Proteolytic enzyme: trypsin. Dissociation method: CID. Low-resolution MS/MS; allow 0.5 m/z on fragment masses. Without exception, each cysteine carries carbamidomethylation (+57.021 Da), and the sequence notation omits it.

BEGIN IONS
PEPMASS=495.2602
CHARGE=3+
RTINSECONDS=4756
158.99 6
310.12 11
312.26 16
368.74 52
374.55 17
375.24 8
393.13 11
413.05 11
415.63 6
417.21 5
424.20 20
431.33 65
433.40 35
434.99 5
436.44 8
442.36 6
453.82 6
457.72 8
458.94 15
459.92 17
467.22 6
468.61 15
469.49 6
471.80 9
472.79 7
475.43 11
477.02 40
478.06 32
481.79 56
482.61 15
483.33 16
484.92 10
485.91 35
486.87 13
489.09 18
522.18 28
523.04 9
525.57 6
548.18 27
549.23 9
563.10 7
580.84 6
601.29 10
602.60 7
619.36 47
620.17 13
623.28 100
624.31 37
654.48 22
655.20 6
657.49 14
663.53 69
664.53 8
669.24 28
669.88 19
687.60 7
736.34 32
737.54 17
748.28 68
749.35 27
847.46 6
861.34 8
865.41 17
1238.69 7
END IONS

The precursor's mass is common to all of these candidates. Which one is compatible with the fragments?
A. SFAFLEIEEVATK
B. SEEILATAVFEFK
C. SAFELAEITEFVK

Candidate C: SAFELAEITEFVK.

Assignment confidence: high
Interpreted peaks:
158.99,b2
310.12,b6++
312.26,y5++
368.74,y6++
374.55,b7++
393.13,y3
417.21,b4-H2O
424.20,y7-H2O++
431.33,b8++
433.40,y7++
434.99,b4
459.92,y8-H2O++
468.61,y8++
481.79,b9++
522.18,y4
523.04,y4 13C
525.57,y9++
548.18,b5
549.23,b5 13C
580.84,y10-H2O++
619.36,b6
620.17,b6 13C
623.28,y5
624.31,y5 13C
654.48,y11-H2O++
663.53,y11++
669.24,b12++
736.34,y6
737.54,y6 13C
748.28,b7
749.35,b7 13C
847.46,y7-H2O
861.34,b8
865.41,y7
1238.69,b11